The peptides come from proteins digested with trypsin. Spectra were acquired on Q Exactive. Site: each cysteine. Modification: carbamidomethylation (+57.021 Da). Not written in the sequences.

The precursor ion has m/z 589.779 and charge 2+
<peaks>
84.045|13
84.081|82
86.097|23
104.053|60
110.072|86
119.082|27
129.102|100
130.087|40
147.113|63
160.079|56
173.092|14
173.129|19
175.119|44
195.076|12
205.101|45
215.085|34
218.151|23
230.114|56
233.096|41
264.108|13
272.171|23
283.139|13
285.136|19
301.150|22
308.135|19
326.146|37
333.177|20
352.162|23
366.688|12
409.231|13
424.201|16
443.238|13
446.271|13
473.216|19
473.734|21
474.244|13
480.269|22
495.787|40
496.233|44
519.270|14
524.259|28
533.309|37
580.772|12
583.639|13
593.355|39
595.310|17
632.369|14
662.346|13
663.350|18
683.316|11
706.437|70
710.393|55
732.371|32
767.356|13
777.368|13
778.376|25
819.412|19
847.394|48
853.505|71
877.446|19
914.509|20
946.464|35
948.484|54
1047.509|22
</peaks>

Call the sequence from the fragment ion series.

The neutral mass of the precursor (m/z 589.779, 2+) is 1177.543 Da.

The y ladder begins at 19.018 (water plus a proton) and is read from the C-terminus:
y1 147.113: +128.095 = K
y(n) 333.177: +186.064 = maybe W, or A + D, or E + G; order not shown
y(n) 595.310: +262.133 = maybe V + Y; order not shown
y(n) 732.371: +137.061 = H
y(n) 847.394: +115.023 = D
y(n) 946.464: +99.070 = V
y(n) 1047.509: +101.045 = T
Mass difference, last y ion to MH+: 131.04 = M

b series (read from the N-terminus; start 1.007, a proton):
b2 233.096: +232.089 = maybe M + T; order not shown
b(n) 683.316: +450.220 = a stretch that the mass alone does not identify

From b 683.316, y 595.310 and the neutral mass: 99.07 = V
From b 683.316, y 333.177 and the neutral mass: 163.06 = Y

So far the sequence reads MTVDHVY[186.064 Da]K, with masses in place of the unread parts.

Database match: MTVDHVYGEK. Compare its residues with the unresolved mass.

186.064 = GE (calculated 186.064)
Total: 1177.544 Da calculated, 1177.543 Da from the precursor.

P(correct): 0.99
Interpreted peaks: immonium E-H2O (84.045); immonium K-NH3 (84.081); immonium M (104.053); immonium H (110.072); y1-H2O (129.102); y1-NH3 (130.087); y1 (147.113); a2 (205.101); b2-H2O (215.085); b2 (233.096); y3 (333.177); int. VDH (352.162); y6 2+ (366.688); y7 2+ (424.201); y8 2+ (473.734); y9 2+ (524.259); prec-H2O 2+ (580.772); y5 (595.310); b6 (683.316); y6 (732.371); y7 (847.394); y8 (946.464); y9 (1047.509)
Another precursor seems to contribute: STHFLLAHPR/2 at m/z 589.82, with y1 (175.119); y2 (272.171); b3 (326.146); y3 (409.231); b4 (473.216); y4 (480.269); y5 (593.355); y6 (706.437); y7 (853.505)